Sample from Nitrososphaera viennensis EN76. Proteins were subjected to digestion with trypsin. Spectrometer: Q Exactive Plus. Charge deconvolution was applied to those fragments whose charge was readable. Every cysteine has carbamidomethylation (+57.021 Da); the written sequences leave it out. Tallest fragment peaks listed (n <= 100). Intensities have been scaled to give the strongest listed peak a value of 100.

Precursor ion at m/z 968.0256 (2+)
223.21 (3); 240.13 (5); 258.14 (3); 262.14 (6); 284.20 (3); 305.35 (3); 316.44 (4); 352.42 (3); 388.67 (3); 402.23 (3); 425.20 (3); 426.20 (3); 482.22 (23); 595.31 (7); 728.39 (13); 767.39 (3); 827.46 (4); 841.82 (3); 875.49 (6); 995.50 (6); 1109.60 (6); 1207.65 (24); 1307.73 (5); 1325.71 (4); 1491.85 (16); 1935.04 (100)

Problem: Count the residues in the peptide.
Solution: It has 18 residues.

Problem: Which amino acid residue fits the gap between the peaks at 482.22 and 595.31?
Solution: A residue mass of 113.08, that of leucine or isoleucine (L/I), matches the observed gap of 113.09.

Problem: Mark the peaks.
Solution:
| m/z | ion |
|---|---|
| 240.13 | int(EK-H2O) |
| 258.14 | int(EK) |
| 262.14 | y2 |
| 425.20 | y3 |
| 426.20 | b4-H2O |
| 482.22 | y4 |
| 595.31 | y5 |
| 728.39 | b7 |
| 767.39 | y7 |
| 827.46 | b8 |
| 995.50 | y9 |
| 1207.65 | y11 |
| 1491.85 | y14 |
| 1935.04 | prec |

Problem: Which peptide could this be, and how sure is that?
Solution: ADEKGKVVLDLTALGYDK
Estimated probability: 99%